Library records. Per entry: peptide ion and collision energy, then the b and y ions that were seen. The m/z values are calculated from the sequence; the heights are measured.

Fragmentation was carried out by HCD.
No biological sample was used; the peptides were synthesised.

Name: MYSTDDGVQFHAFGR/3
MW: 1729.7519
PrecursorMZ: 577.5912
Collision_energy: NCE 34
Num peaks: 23
175.119 372 y1
232.140 262 y2
294.156 59 y5(2+)
295.111 237 b2
367.690 27 y6(2+)
379.209 375 y3
382.143 61 b3
431.720 51 y7(2+)
450.246 774 y4
509.764 283 y9(2+)
567.278 205 y10(2+)
587.305 778 y5
624.791 134 y11(2+)
675.315 160 y12(2+)
718.831 217 y13(2+)
734.373 822 y6
800.363 38 y14(2+)
862.432 999 y7
961.500 120 y8
1018.522 322 y9
1133.549 191 y10
1248.576 244 y11
1349.623 82 y12

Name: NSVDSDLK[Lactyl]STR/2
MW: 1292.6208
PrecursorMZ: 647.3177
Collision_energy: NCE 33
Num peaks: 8
175.119 957 y1
202.082 747 b2
276.167 335 y2
301.151 345 b3
363.199 999 y3
416.178 51 b4
503.210 71 b5
993.485 23 y8

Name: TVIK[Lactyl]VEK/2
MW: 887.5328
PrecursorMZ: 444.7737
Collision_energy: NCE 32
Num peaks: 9
147.113 636 y1
201.123 937 b2
276.155 276 y2
314.207 419 b3
375.224 269 y3
514.324 104 b4
575.340 999 y4
688.424 543 y5
742.435 27 b6

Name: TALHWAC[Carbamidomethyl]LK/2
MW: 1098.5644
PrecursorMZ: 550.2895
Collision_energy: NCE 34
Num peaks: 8
147.113 999 y1
173.092 105 b2
260.197 437 y2
286.176 50 b3
339.176 43 y5(2+)
423.235 40 b4
680.352 97 b6
840.382 172 b7

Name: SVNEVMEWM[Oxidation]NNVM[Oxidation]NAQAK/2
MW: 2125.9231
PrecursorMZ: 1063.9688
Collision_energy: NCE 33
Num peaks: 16
147.113 246 y1
187.108 504 b2
218.150 287 y2
301.151 634 b3
346.208 332 y3
417.246 314 y4
430.193 999 b4
529.262 304 b5
531.289 388 y5
678.324 405 y6
789.345 218 b7
891.435 165 y8
1005.478 226 y9
1152.514 354 y10
1338.593 185 y11
1467.635 158 y12

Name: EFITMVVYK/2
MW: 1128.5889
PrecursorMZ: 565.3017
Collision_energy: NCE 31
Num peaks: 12
147.113 288 y1
277.118 442 b2
310.176 597 y2
370.704 26 y6(2+)
390.202 31 b3
409.245 389 y3
508.313 342 y4
639.353 319 y5
740.401 999 y6
853.485 349 y7
983.491 9 b8
1000.554 31 y8

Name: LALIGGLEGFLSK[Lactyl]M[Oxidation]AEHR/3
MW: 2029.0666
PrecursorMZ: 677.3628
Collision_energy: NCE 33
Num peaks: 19
175.119 459 y1
185.128 999 b2
298.213 506 b3
312.178 253 y2
441.220 121 y3
512.258 131 y4
530.266 54 y8(2+)
632.311 152 y10(2+)
659.293 179 y5
696.832 109 y11(2+)
781.885 91 y13(2+)
810.396 563 y14(2+)
859.409 206 y6
866.938 192 y15(2+)
946.441 536 y7
1059.525 325 y8
1206.594 134 y9
1263.615 382 y10
1392.658 96 y11

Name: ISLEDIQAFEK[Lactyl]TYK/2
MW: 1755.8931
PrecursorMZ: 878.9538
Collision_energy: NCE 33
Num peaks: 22
147.113 173 y1
201.123 826 b2
310.176 212 y2
314.207 104 b3
411.224 419 y3
443.250 167 b4
543.777 19 y8(2+)
558.277 349 b5
611.340 541 y4
671.361 38 b6
740.383 423 y5
822.412 14 y13(2+)
870.457 50 b8
887.451 642 y6
958.488 999 y7
1086.547 819 y8
1199.631 373 y9
1314.658 568 y10
1346.684 42 b11
1443.700 390 y11
1556.784 71 y12
1643.816 102 y13